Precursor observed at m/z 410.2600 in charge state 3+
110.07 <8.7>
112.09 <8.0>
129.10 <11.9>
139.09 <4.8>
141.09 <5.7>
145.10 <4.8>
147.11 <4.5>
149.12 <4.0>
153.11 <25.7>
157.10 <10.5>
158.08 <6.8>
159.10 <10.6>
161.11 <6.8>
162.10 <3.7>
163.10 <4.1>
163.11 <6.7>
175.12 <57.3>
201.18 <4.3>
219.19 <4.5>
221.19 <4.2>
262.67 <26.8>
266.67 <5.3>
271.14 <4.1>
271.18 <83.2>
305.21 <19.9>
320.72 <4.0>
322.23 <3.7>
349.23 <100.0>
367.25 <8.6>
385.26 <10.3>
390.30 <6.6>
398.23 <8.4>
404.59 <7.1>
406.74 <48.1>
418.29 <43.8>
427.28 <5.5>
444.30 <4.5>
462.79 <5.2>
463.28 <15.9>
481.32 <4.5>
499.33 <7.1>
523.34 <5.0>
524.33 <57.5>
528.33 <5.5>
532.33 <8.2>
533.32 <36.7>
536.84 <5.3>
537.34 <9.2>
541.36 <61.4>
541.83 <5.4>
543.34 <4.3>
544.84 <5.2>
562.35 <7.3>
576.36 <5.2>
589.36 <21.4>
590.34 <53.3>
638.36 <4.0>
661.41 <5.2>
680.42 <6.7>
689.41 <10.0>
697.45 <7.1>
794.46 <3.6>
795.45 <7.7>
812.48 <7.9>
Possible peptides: {"(itraq8)-INGVPLRR": "90%"}
Modified residues: an iTRAQ 8-plex tag on the N-terminus
Error: -11.1 ppm
Share of listed intensity explained: 57%
Bond coverage: 6 of 7
Protein match: 60S ribosomal protein L6 (PTTT1_LOCUS46281, A0A8J9TCI9)
Residues: 87-94
Species: Phaeodactylum tricornutum
Measured neutral mass: 1227.758 Da
Ion assignments: 175.12 y1; 444.30 y3; 541.36 y4; 271.18 y4++; 320.72 y5++; 697.45 y6; 349.23 y6++; 418.29 b1; 532.33 b2; 589.36 b3; 427.28 y3-NH3; 523.34 y4-H2O; 524.33 y4-NH3; 262.67 y4-NH3++; 680.42 y6-NH3; 794.46 y7-NH3; 390.30 a1; 404.59 precursor-NH3+++; 129.10 internal GV-CO; 157.10 internal GV; 367.25 internal PLR; 112.09 immonium R-NH3

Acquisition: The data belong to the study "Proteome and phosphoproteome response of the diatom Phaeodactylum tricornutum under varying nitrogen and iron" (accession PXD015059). Sample organism: Phaeodactylum tricornutum. Recorded for this sample: material: cells. The peptides come from proteins digested with trypsin. MS instrument: LTQ Orbitrap Velos.